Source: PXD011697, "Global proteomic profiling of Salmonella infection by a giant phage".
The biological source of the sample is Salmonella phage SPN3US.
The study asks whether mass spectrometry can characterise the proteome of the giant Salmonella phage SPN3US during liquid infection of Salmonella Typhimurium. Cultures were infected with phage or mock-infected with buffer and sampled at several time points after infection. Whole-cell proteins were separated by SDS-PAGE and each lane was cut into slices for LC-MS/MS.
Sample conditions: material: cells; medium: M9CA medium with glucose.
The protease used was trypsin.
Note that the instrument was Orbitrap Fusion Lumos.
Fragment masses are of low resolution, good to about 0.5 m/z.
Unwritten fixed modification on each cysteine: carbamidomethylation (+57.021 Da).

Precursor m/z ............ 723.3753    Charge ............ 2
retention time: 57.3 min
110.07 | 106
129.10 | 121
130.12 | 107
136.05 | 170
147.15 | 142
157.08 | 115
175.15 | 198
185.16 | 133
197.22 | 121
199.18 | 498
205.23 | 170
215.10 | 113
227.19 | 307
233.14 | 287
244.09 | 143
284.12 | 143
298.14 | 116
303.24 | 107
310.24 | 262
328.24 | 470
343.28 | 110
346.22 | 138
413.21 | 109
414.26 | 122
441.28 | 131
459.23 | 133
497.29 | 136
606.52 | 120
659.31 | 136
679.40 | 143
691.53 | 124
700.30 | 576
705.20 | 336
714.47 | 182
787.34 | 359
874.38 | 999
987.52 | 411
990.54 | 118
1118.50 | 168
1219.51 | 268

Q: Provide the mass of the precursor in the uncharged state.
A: Subtract 1.00728 from the m/z and multiply the result by 2: 1444.736 Da.

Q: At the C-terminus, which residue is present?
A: It is arginine (R).

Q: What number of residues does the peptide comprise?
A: 13 residues long.

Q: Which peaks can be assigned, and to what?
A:
y1: 175.15
y2: 303.24
y6: 700.30
y7: 787.34
y8: 874.38
y9: 987.52
y10: 1118.50
y11: 1219.51
b2: 227.19
b3: 328.24
b4: 459.23
b6: 659.31
y1-H2O: 157.08
y3-H2O: 414.26
b3-H2O: 310.24
b4-H2O: 441.28
a2: 199.18
parent-H2O^2: 714.47

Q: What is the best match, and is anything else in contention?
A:
- LITMLSSPNGEQR (confidence 99%)

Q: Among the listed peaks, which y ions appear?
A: y1, y2, y6, y7, y8, y9, y10 and y11.

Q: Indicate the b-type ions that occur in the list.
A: b2, b3, b4 and b6.

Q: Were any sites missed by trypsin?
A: None present.